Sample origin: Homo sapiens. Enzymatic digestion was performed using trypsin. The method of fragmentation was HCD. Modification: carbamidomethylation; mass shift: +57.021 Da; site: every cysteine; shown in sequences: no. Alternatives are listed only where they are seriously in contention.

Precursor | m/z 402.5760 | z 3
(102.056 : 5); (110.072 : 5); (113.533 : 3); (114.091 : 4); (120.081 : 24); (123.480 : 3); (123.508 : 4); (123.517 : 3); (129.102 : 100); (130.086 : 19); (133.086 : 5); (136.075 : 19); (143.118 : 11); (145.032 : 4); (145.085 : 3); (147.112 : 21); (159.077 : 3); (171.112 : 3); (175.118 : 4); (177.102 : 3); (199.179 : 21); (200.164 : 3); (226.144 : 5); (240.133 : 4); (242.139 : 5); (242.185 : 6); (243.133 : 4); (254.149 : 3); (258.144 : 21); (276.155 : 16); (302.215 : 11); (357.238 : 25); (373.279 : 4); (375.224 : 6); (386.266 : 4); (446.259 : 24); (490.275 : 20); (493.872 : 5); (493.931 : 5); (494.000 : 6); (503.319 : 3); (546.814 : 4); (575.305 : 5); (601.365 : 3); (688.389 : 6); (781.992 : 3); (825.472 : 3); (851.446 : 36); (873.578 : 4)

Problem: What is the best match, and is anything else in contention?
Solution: LLKYLEAVEK 0.99

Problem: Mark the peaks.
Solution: E immonium = 102.056 | y1-H2O = 129.102 | y1-NH3 = 130.086 | Y immonium = 136.075 | internal AV-CO = 143.118 | y1 = 147.112 | internal AV = 171.112 | a2 = 199.179 | internal LK = 242.185 | internal LE = 243.133 | y2-H2O = 258.144 | y2 = 276.155 | y3 = 375.224 | y4 = 446.259 | y8²⁺ = 490.275 | y9²⁺ = 546.814 | y5 = 575.305 | y6 = 688.389 | y7 = 851.446

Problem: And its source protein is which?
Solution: RNA-binding protein RO60 (RO60, P10155), residues 225 to 234.

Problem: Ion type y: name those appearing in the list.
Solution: y1, y2, y3, y4, y5, y6, y7, y8 and y9.